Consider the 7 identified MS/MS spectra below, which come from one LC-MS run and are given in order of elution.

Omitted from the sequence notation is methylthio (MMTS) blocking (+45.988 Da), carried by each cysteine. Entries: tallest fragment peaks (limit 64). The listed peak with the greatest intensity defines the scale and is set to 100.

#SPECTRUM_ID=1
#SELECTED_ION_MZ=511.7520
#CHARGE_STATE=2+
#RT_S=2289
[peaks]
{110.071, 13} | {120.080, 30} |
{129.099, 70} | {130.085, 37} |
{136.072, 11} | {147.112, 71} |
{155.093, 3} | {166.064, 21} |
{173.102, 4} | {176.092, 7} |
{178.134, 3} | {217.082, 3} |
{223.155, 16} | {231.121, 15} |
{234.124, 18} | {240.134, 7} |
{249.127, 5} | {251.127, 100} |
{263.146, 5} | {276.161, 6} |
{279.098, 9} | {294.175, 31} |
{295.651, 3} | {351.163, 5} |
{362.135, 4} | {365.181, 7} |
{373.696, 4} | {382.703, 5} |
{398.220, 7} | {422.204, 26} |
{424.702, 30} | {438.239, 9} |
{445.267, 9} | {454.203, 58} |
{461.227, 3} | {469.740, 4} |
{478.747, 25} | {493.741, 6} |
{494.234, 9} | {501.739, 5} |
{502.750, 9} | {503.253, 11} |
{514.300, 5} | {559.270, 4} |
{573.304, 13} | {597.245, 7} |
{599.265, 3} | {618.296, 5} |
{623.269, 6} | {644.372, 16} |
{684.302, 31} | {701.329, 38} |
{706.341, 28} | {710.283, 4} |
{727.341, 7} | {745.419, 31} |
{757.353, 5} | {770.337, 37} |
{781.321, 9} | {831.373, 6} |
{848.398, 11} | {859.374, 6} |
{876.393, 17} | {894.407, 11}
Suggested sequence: LHFEEAM[+15.9949]K picked at isotope +2
ID confidence: very likely, 90%
Source protein: vesicle-fusing ATPase (HPBE_LOCUS7408, A0A3P7Z3S7)
Peak assignments: imm(H) = 110.07 | imm(F) = 120.08 | y1-NH3 = 130.09 | y1 = 147.11 | a2 = 223.16 | y3 = 365.18 | b3 = 398.22 | y7-CH4SO++ = 422.20 | y7++ = 454.20 | precursor-CH4SO++ = 478.75 | y4 = 494.23 | precursor-H2O++ = 501.74 | y5-CH4SO = 559.27 | y5 = 623.27 | y6-CH4SO = 706.34 | b6 = 727.34 | y6 = 770.34

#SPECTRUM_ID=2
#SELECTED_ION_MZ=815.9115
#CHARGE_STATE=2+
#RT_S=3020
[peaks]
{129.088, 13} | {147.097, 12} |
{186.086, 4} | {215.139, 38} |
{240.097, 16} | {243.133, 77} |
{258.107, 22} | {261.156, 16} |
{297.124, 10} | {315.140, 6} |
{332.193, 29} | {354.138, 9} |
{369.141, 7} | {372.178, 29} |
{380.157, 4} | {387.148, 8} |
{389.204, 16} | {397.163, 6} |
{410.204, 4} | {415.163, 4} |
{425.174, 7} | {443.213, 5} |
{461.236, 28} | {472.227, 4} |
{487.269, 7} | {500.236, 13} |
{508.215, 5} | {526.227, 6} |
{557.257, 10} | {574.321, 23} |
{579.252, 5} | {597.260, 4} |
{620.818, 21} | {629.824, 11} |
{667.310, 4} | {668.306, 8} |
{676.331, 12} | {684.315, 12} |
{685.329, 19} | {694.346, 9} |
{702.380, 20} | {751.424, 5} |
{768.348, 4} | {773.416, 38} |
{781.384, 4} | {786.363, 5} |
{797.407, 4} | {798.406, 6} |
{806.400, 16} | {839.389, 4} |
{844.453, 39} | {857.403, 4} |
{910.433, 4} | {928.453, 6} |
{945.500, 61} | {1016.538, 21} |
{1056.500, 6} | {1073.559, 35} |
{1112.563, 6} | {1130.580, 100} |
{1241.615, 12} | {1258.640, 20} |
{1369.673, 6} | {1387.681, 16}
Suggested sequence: LEEQGGATAAQLEANK picked at isotope +1
ID confidence: near certain, 99%
Source protein: Myosin-3 (HPBE_LOCUS11362, A0A183FTG3)
Peak assignments: internal QG = 186.09 | a2 = 215.14 | internal EQ-H2O = 240.10 | b2 = 243.13 | internal EQ = 258.11 | y2 = 261.16 | y3 = 332.19 | internal EEQ-H2O = 369.14 | b3 = 372.18 | internal EEQ = 387.15 | y4 = 461.24 | b4 = 500.24 | b5 = 557.26 | y5 = 574.32 | y13-H2O++ = 620.82 | y13++ = 629.82 | b7-H2O = 667.31 | y14++ = 694.35 | y6 = 702.38 | b8-H2O = 768.35 | y7 = 773.42 | b8 = 786.36 | precursor-H2O++ = 806.40 | b9-H2O = 839.39 | y8 = 844.45 | b9 = 857.40 | b10-H2O = 910.43 | y9 = 945.50 | y10 = 1016.54 | b11 = 1056.50 | y11 = 1073.56 | y12-H2O = 1112.56 | y12 = 1130.58 | y13-NH3 = 1241.62 | y13 = 1258.64 | b14 = 1369.67 | y14 = 1387.68

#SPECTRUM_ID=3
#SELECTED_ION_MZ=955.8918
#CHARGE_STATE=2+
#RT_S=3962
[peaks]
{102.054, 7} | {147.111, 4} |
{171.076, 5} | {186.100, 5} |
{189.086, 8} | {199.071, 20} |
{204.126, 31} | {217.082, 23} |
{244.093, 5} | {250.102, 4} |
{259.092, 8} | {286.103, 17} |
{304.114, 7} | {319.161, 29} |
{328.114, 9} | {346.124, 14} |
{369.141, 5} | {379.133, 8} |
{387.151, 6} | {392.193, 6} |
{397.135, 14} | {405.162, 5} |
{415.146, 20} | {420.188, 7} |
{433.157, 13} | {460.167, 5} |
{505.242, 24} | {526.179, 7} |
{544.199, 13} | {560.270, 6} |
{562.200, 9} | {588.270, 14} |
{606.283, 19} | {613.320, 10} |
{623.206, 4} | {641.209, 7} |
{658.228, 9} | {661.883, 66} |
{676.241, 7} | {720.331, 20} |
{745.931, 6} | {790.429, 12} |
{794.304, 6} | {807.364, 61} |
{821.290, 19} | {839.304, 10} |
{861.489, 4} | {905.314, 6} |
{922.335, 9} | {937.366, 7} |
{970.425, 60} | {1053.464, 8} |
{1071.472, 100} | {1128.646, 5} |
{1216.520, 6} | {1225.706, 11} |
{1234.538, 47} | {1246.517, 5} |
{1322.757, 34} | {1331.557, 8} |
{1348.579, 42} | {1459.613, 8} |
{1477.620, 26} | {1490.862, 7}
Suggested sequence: ESSEENYTYSNTWDGK picked at isotope +1
ID confidence: near certain, 99%
Source protein: Sushi domain-containing protein (HPBE_LOCUS4420, A0A183FDQ9)
Peak assignments: a1 = 102.05 | y1 = 147.11 | a2 = 189.09 | b2-H2O = 199.07 | b2 = 217.08 | internal EN = 244.09 | internal EE = 259.09 | b3-H2O = 286.10 | b3 = 304.11 | y3 = 319.16 | internal SEE-H2O = 328.11 | internal SEE = 346.12 | a4 = 405.16 | b4-H2O = 415.15 | b4 = 433.16 | internal SEEN = 460.17 | y4 = 505.24 | b5 = 562.20 | y5 = 606.28 | b6-H2O = 658.23 | b6 = 676.24 | y6 = 720.33 | y7 = 807.36 | b7-H2O = 821.29 | b7 = 839.30 | b8-H2O = 922.34 | y8 = 970.43 | y9-H2O = 1053.46 | y9 = 1071.47 | y10-H2O = 1216.52 | y10 = 1234.54 | y11-NH3 = 1331.56 | y11 = 1348.58 | y12-H2O = 1459.61 | y12 = 1477.62

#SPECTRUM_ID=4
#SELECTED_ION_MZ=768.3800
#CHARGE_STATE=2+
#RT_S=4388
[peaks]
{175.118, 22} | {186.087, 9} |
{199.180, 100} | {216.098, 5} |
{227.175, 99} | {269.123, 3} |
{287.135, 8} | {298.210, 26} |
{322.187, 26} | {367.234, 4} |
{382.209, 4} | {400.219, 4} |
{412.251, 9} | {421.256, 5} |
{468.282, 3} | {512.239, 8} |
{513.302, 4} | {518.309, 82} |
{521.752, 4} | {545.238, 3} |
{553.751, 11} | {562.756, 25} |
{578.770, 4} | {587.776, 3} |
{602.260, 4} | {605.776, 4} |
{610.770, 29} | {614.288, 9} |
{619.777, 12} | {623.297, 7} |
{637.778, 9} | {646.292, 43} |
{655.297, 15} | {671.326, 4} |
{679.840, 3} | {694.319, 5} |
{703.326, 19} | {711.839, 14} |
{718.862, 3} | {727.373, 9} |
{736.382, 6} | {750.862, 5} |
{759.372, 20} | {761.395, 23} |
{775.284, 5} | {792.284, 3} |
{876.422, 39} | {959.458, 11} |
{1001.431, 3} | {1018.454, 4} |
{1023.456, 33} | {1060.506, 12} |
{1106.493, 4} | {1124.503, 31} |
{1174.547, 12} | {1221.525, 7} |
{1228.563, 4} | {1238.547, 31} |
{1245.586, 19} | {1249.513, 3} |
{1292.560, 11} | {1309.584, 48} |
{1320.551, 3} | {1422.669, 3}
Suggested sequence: ILANTM[+15.9949]DNEPVFR
ID confidence: near certain, 99%
Precursor error: +0.3 ppm | Source protein: GLOBIN domain-containing protein (HPBE_LOCUS23787, A0A183GM68) | Termini: one end was not made by the enzyme
Peak assignments: y1 = 175.12 | internal AN = 186.09 | a2 = 199.18 | internal NT = 216.10 | b2 = 227.18 | internal ANT-H2O = 269.12 | internal ANT = 287.14 | b3 = 298.21 | y2 = 322.19 | internal LANT = 400.22 | b4 = 412.25 | y3 = 421.26 | b5 = 513.30 | y4 = 518.31 | y9-H2O++ = 553.75 | y9++ = 562.76 | y10-CH4SO++ = 587.78 | y10-H2O++ = 610.77 | y10++ = 619.78 | y11-CH4SO++ = 623.30 | y11-H2O++ = 646.29 | y11++ = 655.30 | y12-CH4SO++ = 679.84 | y12-NH3++ = 703.33 | y12++ = 711.84 | precursor-CH4SO++ = 736.38 | precursor-H2O++ = 759.37 | y6 = 761.40 | y7 = 876.42 | y8-CH4SO = 959.46 | b9-NH3 = 1001.43 | b9 = 1018.45 | y8 = 1023.46 | y9-CH4SO = 1060.51 | y9-H2O = 1106.49 | y9 = 1124.50 | y10-CH4SO = 1174.55 | y10-NH3 = 1221.53 | y10 = 1238.55 | y11-CH4SO = 1245.59 | y11-NH3 = 1292.56 | y11 = 1309.58 | y12 = 1422.67

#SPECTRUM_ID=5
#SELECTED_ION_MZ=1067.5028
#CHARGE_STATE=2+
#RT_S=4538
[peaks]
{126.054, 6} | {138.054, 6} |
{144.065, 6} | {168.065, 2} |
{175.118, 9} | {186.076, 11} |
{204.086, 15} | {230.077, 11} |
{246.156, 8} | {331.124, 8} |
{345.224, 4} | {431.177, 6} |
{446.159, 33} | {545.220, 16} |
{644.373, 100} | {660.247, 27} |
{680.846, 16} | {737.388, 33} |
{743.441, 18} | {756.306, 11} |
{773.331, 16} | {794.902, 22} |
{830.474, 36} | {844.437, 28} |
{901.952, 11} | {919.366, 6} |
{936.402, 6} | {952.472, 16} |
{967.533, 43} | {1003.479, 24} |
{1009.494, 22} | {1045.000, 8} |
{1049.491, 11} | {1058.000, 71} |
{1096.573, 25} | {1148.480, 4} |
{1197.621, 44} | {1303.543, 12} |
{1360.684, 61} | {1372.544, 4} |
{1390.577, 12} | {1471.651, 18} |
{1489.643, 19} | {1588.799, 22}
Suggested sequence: DNTDVDIYTEHSVPTTVAR picked at isotope +1
ID confidence: very likely, 90%
Source protein: WD_REPEATS_REGION domain-containing protein (HPBE_LOCUS19739, A0A183GC65)
Peak assignments: y1 = 175.12 | b2 = 230.08 | y2 = 246.16 | b3 = 331.12 | y3 = 345.22 | internal TDVD = 431.18 | b5 = 545.22 | y6 = 644.37 | b6 = 660.25 | y12++ = 680.85 | y13++ = 737.39 | y7 = 743.44 | b7-NH3 = 756.31 | b7 = 773.33 | y14++ = 794.90 | y8 = 830.47 | y15++ = 844.44 | y16++ = 901.95 | b8-NH3 = 919.37 | b8 = 936.40 | y17++ = 952.47 | y9 = 967.53 | y18++ = 1009.49 | precursor-H2O++ = 1058.00 | y10 = 1096.57 | b10-H2O = 1148.48 | y11 = 1197.62 | b11 = 1303.54 | y12 = 1360.68 | b12 = 1390.58 | b13 = 1489.64 | y14 = 1588.80

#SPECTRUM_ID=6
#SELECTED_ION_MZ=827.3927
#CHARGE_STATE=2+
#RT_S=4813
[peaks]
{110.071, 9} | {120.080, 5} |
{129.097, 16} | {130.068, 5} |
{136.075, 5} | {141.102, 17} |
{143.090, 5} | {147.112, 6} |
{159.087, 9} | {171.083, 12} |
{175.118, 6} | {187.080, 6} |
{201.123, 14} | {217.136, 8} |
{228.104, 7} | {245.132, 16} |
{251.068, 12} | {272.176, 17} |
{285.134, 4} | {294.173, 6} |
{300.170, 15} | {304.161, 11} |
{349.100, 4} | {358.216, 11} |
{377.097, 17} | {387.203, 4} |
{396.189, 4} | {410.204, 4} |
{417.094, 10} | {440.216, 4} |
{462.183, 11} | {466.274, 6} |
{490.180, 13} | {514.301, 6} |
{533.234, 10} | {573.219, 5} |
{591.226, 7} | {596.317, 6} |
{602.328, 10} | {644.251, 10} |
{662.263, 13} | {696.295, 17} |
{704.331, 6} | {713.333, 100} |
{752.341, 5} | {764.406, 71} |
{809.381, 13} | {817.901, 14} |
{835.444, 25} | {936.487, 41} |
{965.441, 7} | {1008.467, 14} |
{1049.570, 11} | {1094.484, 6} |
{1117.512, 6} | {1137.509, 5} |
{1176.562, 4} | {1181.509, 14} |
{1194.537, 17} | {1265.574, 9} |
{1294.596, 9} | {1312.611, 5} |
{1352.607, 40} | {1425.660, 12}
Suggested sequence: IWSAGEAQIYGGDER picked at isotope +2
ID confidence: near certain, 99%
Peak assignments: imm(Y) = 136.08 | y1 = 175.12 | a2 = 272.18 | b2 = 300.17 | y2 = 304.16 | b3 = 387.20 | y7-H2O++ = 396.19 | y5 = 533.23 | y6 = 696.30 | y7 = 809.38 | y9 = 1008.47 | y10 = 1137.51 | b11 = 1176.56 | y11 = 1194.54 | y12 = 1265.57 | y13 = 1352.61

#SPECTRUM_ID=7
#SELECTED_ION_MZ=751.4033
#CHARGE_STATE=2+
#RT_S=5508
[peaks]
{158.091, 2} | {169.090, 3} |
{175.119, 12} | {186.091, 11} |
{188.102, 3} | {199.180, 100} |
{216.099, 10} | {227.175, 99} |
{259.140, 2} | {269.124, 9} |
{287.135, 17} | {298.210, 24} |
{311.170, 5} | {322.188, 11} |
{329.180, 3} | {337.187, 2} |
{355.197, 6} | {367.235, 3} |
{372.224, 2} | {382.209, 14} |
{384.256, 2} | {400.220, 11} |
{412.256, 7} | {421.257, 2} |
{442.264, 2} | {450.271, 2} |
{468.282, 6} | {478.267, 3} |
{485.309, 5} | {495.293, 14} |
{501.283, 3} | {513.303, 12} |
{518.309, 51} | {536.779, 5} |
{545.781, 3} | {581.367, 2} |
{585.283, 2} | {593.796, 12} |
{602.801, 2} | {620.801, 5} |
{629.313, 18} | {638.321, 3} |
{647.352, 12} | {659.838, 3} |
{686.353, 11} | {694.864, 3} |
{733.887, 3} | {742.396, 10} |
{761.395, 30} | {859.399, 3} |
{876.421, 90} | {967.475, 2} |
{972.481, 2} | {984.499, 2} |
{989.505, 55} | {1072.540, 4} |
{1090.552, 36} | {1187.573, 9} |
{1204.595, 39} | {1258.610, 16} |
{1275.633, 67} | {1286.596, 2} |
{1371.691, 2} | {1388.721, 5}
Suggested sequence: ILANTIDNEPVFR
ID confidence: near certain, 99%
Precursor error: -1.1 ppm | Source protein: GLOBIN domain-containing protein (HPBE_LOCUS22110, A0A183GHQ6) | Termini: one end was not made by the enzyme
Peak assignments: y1-NH3 = 158.09 | y1 = 175.12 | internal NT-CO = 188.10 | a2 = 199.18 | internal NT = 216.10 | b2 = 227.18 | internal ANT-H2O = 269.12 | internal ANT = 287.14 | b3 = 298.21 | internal NTI-H2O = 311.17 | y2 = 322.19 | internal NTI = 329.18 | internal LANT = 400.22 | b4 = 412.26 | y3 = 421.26 | a5 = 485.31 | b5-H2O = 495.29 | y4-NH3 = 501.28 | b5 = 513.30 | y4 = 518.31 | y9-H2O++ = 536.78 | y9++ = 545.78 | y10-H2O++ = 593.80 | y10++ = 602.80 | y11-H2O++ = 629.31 | y11++ = 638.32 | y5 = 647.35 | y12-NH3++ = 686.35 | y12++ = 694.86 | precursor-H2O++ = 742.40 | y6 = 761.40 | y7-NH3 = 859.40 | y7 = 876.42 | b9-NH3 = 967.48 | y8-NH3 = 972.48 | b9 = 984.50 | y8 = 989.51 | y9-H2O = 1072.54 | y9 = 1090.55 | y10-NH3 = 1187.57 | y10 = 1204.60 | y11-NH3 = 1258.61 | y11 = 1275.63 | y12-NH3 = 1371.69 | y12 = 1388.72

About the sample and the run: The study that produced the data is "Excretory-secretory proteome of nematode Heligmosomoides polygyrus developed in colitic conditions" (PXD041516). Species of origin: Heligmosomoides polygyrus bakeri. Experimental condition: material: excretory-secretory products; time: L4 stage (6 days post infection). Proteolysis was carried out with trypsin. Instrument for these spectra: LTQ Orbitrap Elite.